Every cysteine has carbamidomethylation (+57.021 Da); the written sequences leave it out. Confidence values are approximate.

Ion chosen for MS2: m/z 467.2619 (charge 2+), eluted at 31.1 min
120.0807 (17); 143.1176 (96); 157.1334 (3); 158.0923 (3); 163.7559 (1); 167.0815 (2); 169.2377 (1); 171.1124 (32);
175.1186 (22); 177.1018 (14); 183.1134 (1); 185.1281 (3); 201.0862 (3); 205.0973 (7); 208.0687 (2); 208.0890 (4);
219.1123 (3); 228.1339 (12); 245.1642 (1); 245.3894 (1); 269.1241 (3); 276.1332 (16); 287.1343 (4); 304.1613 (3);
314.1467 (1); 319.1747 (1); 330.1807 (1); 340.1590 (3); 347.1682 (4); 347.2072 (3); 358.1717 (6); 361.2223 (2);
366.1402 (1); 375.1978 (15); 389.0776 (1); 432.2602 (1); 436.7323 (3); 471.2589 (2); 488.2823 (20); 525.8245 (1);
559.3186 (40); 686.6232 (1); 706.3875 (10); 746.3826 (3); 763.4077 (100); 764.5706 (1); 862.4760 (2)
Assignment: AVGFAIAER
Match probability: 99%
Formula: C42H68N12O12
Calculated monoisotopic mass: 932.5080 Da
Explained intensity: 92%
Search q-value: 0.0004
Observed mass: 932.509 Da
Cleavage: one end was not made by the enzyme
Fragment ions: 763.4077: y7+, 143.1176: a2+, 559.3186: b6+, 171.1124: b2+, 175.1186: y1+, 488.2823: y4+, 120.0807: imm(F), 276.1332: internal GFA, 375.1978: b4+, 177.1018: internal GF-CO, 228.1339: b3+, 706.3875: y6+, 205.0973: internal GF, 358.1717: y3-NH3+, 287.1343: y2-NH3+, 201.0862: internal AE, 185.1281: internal AI, 347.2072: a4+, 219.1123: internal FA, 157.1334: internal AI-CO, 304.1613: y2+, 746.3826: y7-NH3+, 158.0923: y1-NH3+, 862.4760: y8+, 471.2589: y4-NH3+

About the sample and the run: Proteins were proteolysed with trypsin. Instrument = Q Exactive; fragmentation = HCD.